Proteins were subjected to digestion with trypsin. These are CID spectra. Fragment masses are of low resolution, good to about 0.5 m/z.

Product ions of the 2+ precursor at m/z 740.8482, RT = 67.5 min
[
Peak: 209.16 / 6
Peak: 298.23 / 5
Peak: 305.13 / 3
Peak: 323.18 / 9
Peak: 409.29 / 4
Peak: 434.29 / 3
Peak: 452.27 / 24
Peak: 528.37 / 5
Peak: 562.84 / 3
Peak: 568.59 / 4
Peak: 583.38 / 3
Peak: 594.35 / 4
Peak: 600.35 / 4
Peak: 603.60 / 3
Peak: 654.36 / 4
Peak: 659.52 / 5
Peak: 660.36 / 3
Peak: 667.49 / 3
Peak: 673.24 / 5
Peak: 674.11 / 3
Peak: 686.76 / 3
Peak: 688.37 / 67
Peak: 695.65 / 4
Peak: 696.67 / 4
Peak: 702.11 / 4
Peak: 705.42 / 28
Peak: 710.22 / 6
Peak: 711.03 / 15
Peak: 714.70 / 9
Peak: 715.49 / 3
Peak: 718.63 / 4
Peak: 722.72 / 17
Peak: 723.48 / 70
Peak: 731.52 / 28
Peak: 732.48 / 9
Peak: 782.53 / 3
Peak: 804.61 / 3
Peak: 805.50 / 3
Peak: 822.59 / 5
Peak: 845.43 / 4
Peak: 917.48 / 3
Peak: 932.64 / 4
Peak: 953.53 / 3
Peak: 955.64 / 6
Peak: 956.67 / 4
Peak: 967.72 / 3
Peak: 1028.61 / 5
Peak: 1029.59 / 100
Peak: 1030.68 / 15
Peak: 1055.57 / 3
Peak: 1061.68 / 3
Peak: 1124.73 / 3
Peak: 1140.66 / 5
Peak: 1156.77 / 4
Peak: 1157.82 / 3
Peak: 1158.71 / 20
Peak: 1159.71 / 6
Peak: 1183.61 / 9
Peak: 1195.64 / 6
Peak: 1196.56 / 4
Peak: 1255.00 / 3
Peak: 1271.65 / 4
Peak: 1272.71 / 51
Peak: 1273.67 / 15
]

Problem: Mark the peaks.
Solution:
- y_2 +LR[+10.0083], 298.23
- y_4 +TE, 528.37
- y_5 +M, 659.52
- y_6 +W, 845.43
- y_7 +S, 932.64
- y_8 +P, 1029.59
- y_9 +E, 1158.71
- y_10 +N, 1272.71
- y_11 2+ +H, 705.42
- b_2 +AH, 209.16
- b_3 +N, 323.18
- b_4 +E, 452.27
- b_8, 953.53
- b_10 +TE, 1183.61
- y_3-H2O, 409.29
- y_9-H2O, 1140.66
- b_3-H2O, 305.13
- b_4-H2O, 434.29
- y_8 isotope, 1030.68
- y_9 isotope, 1159.71
- y_10 isotope, 1273.67

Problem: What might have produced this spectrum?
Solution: AHNEPSWMTELR[+10.0083]
Posterior probability: 99%
Other possibilities: n/a

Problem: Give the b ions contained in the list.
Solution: b2, b3, b4, b8 and b10.

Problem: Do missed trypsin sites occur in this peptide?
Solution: No missed sites.

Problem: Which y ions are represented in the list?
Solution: y2, y4, y5, y6, y7, y8, y9, y10 and y11.